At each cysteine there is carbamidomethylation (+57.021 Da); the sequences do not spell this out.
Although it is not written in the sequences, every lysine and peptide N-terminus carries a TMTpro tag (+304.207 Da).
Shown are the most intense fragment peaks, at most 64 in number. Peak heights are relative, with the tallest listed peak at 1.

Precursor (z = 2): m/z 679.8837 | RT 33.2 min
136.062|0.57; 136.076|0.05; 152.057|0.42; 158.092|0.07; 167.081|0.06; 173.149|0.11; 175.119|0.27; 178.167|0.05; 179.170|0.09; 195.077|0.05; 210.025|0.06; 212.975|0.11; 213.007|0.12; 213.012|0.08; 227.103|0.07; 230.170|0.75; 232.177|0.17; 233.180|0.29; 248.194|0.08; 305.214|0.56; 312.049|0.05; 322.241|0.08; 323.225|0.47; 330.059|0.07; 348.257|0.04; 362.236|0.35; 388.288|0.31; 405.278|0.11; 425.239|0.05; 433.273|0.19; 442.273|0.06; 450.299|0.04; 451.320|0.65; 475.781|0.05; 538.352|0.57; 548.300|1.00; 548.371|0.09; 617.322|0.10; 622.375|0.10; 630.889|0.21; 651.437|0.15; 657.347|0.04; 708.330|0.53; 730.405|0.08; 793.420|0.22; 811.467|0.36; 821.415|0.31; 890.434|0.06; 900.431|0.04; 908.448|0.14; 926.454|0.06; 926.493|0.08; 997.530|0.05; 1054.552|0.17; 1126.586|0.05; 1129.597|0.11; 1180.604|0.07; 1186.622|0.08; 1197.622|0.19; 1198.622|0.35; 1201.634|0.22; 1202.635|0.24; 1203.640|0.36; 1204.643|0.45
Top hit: GADCLSK - near certain, 99%
Modified residues: only the fixed ones
Intensity explained: 41%
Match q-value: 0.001
Observed mass: 1357.753 Da
Residues whose order the peaks leave open: none
Ion assignments: 548.300: b3; 451.320: y1; 538.352: y2; 305.214: intact tag; 708.330: b4; 811.467: y4; 362.236: b1; 821.415: b5; 793.420: a5; 433.273: b2; 651.437: y3; 908.448: b6; 405.278: a2; 926.493: y5; 890.434: b6-H2O; 997.530: y6

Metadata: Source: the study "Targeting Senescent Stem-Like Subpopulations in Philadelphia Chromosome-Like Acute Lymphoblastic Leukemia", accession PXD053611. Species sampled: Mus musculus. Recorded for this sample: run type: fraction series; material: leukemia cells from xenograft; health: CRLF2-rearranged Ph-like B-cell acute lymphoblastic leukemia; treatment: ruxolitinib in vivo; extract: TiO2 phosphopeptide enrichment; mixed channels: ruxolitinib 0, 3, 7, 28, 56 days in two xenograft models; fraction: 14. Proteolysis was carried out with trypsin. Tandem mass spectra were obtained on Q Exactive HF by means of HCD fragmentation.